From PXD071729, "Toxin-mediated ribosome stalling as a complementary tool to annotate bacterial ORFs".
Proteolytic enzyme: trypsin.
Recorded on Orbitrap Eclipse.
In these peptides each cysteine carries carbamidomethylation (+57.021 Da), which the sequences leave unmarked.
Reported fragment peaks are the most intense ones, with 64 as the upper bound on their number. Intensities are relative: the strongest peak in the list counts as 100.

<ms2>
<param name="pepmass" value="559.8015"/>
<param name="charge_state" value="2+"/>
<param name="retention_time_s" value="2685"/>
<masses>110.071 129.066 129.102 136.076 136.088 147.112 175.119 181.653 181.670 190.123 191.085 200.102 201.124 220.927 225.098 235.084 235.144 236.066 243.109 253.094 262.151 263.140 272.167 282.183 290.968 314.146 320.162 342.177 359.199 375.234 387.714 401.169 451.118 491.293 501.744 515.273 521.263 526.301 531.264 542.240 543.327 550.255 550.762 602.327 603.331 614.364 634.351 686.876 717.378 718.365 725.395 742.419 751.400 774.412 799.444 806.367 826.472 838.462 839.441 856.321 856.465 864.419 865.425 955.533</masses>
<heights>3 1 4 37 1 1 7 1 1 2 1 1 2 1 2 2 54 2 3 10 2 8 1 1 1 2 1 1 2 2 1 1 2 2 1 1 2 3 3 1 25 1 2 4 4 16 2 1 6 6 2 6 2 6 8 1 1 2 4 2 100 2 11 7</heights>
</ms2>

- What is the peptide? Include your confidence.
  1. YVGGQAPALSR 0.99

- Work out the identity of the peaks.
  136.076 imm(Y), 175.119 y1, 200.102 QA internal, 201.124 LS internal, 235.144 a2, 243.109 GGQ internal, 262.151 y2, 263.140 b2, 272.167 y5++, 282.183 PAL internal, 314.146 GGQA internal, 320.162 b3, 342.177 VGGQ internal, 375.234 y3, 526.301 y5-NH3, 543.327 y5, 614.364 y6, 725.395 y7-NH3, 742.419 y7, 799.444 y8, 838.462 y9-H2O, 839.441 b9-H2O, 856.465 y9, 955.533 y10

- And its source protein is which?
  Transcription-repair-coupling factor (mfd, P9WMQ5), residues 582 to 592.

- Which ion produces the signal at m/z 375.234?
  It is y3 at m/z 375.234: the last 3 residues (LSR), charge 1+.